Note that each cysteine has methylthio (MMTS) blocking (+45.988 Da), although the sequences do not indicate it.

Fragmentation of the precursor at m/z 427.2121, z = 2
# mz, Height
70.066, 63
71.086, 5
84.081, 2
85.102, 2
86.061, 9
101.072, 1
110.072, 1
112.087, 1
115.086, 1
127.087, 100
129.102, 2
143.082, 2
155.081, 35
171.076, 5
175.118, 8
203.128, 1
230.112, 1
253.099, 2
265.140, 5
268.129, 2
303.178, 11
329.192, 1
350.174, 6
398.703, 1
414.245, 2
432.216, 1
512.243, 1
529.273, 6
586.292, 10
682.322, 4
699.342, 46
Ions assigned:
y1 +R 175.118
y3 +GP 329.192
y5 +P[Oxidation]S 529.273
y5++ 265.140
y6 +G 586.292
y7 +P[Oxidation] 699.342
y7++ 350.174
y8++ +P 398.703
b2 +GP 155.081
b3 +P[Oxidation] 268.129
y5-NH3 512.243
y7-NH3 682.322
a2 127.087
int(P[Oxidation]G-CO) 143.082
int(P[Oxidation]G) 171.076
imm. P 70.066
imm. R-NH3 112.087
Candidate: GPP[Oxidation]GP[Oxidation]SGPR
Certainty: 50%
Also possible: GPP[Oxidation]GPSGP[Oxidation]R [25%]
Precursor neutral mass: 852.410 Da

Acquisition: Species of origin: Homo sapiens. Conditions of this sample: material: nuclear extract of leukemia cells; treatment: IgG control pull-down; extract: BRD4 immunopurification, on-bead digest. Proteolysis: trypsin. Tandem mass spectra were obtained on Q Exactive by means of HCD fragmentation.